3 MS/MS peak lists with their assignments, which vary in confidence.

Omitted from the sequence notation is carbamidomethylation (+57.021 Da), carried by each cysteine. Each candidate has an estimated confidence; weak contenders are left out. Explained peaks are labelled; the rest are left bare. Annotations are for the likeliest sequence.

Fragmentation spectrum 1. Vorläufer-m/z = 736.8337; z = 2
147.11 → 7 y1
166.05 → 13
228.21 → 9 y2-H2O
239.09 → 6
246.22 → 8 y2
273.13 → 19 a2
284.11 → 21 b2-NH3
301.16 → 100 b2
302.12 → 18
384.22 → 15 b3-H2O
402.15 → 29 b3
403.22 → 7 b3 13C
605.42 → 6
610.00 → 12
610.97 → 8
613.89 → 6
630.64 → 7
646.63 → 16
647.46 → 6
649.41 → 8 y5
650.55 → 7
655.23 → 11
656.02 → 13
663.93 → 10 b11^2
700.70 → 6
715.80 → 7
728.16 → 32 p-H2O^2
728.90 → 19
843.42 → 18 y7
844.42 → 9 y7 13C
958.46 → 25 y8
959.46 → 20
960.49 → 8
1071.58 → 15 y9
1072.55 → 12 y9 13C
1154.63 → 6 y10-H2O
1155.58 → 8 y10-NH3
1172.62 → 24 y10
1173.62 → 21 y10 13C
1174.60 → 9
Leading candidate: YHTIN[Deamidated]GHNCEVK
Posterior probability: 0.98
Other candidates: none
Taxon: Homo sapiens

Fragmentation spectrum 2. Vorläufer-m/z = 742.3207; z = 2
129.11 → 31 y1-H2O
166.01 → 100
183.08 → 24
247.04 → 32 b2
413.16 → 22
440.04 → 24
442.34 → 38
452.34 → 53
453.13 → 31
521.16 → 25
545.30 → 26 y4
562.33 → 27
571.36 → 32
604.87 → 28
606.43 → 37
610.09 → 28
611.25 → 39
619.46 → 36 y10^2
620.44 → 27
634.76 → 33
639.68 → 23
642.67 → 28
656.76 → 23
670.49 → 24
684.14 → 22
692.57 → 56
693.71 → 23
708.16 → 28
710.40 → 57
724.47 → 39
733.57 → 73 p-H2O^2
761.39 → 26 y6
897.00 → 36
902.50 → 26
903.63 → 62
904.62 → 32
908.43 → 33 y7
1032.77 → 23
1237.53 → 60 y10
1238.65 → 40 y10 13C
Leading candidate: VM[Oxidation]SQNFTN[Deamidated]CHTK
Posterior probability: 0.55
Other candidates: none

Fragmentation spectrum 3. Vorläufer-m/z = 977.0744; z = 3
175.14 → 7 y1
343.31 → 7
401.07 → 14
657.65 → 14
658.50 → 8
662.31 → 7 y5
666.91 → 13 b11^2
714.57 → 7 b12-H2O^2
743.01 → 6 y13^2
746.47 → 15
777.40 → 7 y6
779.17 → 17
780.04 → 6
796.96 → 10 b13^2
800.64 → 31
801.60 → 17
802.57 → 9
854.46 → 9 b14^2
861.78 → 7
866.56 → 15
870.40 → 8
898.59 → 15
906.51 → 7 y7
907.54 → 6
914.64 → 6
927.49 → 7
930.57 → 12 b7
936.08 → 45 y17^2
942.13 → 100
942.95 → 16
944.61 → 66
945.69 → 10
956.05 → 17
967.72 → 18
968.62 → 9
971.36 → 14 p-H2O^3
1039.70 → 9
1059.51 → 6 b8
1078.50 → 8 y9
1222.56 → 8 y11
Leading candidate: KREEEEEEEGSIM[Oxidation]N[Deamidated]GSTAEDEEQTR
Posterior probability: 0.95
Other candidates: none
Taxon: Homo sapiens

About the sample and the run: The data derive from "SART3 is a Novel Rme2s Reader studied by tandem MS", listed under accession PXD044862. The sample material stems from Homo sapiens. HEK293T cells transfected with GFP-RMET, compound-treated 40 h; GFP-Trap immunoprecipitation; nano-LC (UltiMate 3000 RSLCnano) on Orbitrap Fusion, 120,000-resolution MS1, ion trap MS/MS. The sample: strain: HEK293T; material: cells; extract: GFP-Trap immunoprecipitation. Proteolytic enzyme: trypsin. Fragmentation was carried out by HCD, with Orbitrap Fusion as the instrument. Expect fragment mass errors of up to 0.5 m/z.